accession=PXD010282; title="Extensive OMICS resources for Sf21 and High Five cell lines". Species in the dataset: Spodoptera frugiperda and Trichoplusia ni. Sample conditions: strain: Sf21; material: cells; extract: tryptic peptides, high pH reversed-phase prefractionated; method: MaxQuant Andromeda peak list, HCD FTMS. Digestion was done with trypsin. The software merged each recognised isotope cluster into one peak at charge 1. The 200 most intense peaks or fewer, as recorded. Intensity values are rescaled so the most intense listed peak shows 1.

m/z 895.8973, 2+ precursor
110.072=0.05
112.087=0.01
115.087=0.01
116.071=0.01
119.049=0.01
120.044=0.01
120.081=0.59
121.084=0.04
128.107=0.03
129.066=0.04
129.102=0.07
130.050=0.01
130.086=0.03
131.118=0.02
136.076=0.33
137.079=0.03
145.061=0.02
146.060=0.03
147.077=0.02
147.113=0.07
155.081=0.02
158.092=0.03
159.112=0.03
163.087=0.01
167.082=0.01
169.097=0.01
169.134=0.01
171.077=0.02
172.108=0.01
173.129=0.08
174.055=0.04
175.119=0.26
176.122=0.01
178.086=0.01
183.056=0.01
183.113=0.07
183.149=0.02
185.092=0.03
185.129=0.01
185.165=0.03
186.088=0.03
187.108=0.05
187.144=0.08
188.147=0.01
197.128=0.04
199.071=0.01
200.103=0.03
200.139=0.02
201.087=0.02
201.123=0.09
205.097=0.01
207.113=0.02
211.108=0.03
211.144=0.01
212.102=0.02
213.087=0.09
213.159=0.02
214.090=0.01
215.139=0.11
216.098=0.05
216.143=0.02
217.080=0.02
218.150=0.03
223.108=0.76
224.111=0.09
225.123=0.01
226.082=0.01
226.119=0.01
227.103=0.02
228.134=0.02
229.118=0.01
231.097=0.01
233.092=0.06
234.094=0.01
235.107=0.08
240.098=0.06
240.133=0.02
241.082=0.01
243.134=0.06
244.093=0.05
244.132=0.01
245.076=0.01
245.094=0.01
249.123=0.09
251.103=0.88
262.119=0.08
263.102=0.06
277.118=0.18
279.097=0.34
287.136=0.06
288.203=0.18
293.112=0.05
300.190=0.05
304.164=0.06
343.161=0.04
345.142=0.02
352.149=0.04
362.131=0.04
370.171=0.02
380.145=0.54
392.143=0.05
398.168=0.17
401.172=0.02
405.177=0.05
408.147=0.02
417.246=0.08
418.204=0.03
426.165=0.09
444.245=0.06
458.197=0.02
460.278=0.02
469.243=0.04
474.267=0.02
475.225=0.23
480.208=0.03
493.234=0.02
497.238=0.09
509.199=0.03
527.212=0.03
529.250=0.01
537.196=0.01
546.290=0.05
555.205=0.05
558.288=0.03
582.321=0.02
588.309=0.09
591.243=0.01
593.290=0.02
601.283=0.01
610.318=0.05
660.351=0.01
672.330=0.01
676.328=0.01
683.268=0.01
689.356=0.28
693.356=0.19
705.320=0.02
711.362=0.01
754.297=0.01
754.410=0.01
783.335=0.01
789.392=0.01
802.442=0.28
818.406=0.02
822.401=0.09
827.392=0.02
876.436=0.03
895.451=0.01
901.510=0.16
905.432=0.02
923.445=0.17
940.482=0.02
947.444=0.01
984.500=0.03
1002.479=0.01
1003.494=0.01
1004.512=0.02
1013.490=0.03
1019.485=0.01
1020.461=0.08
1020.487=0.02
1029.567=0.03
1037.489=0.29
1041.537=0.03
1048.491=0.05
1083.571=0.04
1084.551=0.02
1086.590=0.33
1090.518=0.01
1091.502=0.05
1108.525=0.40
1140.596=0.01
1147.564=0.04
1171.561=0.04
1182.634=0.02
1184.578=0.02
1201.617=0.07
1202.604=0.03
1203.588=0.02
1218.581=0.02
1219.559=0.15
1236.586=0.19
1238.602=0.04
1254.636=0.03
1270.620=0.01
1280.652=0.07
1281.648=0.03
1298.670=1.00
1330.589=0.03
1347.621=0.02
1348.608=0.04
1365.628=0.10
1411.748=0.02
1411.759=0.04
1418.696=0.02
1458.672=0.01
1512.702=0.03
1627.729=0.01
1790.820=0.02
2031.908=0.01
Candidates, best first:
1. YDFEQANTEFEELR	0.99
Mods: none
Monoisotopic mass: 1789.7795 Da
Error: +0.3 ppm
Bond coverage: 13 of 13
Order not shown by the fragments: none
Fragment ions:
251.103: a2
120.081: Imm-F
1108.525: y9
279.097: b2
136.076: Imm-Y
1037.489: y8
175.119: y1
693.356: y5
1236.586: y10
277.118: int(FE)
288.203: y2
398.168: a3
923.445: y7
1219.559: y10-NH3
215.139: int(EL-CO)
1365.628: y11
249.123: int(FE-CO)
822.401: y6
213.087: int(TE-H2O)
426.165: b3
1020.461: y8-NH3
417.246: y3
235.107: int(DF-CO)
263.102: int(DF)
243.134: int(EL)
287.136: int(ANT)
546.290: y4
1091.502: y9-NH3
555.205: b4
405.177: int(FEQ)
392.143: int(DFE)
216.098: int(NT)
121.084: Imm-F M+1
1348.608: y11-NH3
527.212: a4
158.092: y1-NH3
1512.702: y12
137.079: Imm-Y M+1
200.103: int(QA)
186.088: int(AN)
1218.581: y10-H2O
905.432: y7-H2O
345.142: int(NTE)
1020.487: y8-H2O M+1
216.143: int(EL-CO) M+1
1347.621: y11-H2O
1019.485: y8-H2O
676.328: y5-NH3
537.196: b4-H2O
1090.518: y9-H2O
176.122: y1 M+1
683.268: b5
112.087: Imm-R-NH3
1627.729: y13
754.297: b6
225.123: int(EL-H2O)
172.108: int(QA-CO)
231.097: int(TE)
214.090: int(TE-H2O) M+1